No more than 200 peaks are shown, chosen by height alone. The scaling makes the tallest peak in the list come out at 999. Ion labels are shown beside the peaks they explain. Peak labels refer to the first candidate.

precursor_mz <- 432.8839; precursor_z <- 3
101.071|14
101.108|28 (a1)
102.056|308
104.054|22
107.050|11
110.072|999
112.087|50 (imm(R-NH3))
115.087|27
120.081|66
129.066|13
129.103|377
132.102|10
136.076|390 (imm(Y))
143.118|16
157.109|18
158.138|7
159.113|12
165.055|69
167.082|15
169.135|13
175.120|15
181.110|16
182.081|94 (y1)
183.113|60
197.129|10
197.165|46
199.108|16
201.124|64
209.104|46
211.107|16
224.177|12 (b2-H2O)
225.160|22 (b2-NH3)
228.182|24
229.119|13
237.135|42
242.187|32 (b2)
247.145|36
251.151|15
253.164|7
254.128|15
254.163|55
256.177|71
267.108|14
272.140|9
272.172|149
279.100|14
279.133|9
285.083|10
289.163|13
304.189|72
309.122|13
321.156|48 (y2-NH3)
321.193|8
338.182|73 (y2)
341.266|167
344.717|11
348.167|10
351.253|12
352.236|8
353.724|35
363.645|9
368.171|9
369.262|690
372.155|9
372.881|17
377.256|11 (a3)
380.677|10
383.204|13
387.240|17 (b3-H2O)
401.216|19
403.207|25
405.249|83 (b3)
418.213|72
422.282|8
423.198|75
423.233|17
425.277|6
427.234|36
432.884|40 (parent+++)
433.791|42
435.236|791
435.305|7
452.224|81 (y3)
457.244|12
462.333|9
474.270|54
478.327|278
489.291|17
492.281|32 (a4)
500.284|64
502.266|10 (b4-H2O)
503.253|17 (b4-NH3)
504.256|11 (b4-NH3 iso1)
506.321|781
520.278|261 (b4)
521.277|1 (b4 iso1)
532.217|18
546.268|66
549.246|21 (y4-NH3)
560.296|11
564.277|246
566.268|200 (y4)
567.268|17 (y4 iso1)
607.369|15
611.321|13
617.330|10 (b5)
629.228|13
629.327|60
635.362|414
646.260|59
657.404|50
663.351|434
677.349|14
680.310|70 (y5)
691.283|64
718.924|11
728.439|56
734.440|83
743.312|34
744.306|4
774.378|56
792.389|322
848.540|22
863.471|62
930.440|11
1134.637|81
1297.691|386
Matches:
1. KIYDPNNNRY, fairly high
Formula: C57H85N17O18 | Theoretical neutral mass: 1295.6258 Da | Precursor mass error: +3.1 ppm | Explained intensity: 16% | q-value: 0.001 | From protein: Maltase-glucoamylase (MGAM, O43451) | Location: 1949-1958 | Taxon: Homo sapiens | Order not shown by the fragments: K1-I2
Probable second peptide in the scan: RVLHEVEPRY (3+), giving 256.177 = b2, 369.262 = b3, 435.236 = y3, 506.321 = b4, 564.277 = y4, 635.362 = b5, 792.389 = y6, 863.471 = b7

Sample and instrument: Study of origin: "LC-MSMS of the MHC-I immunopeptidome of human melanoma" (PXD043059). The sample under study is from Homo sapiens. Sample details: extract: MHC class I immunoprecipitated peptides. The peptides went into the measurement without being digested by a protease. Recorded on orbitrap.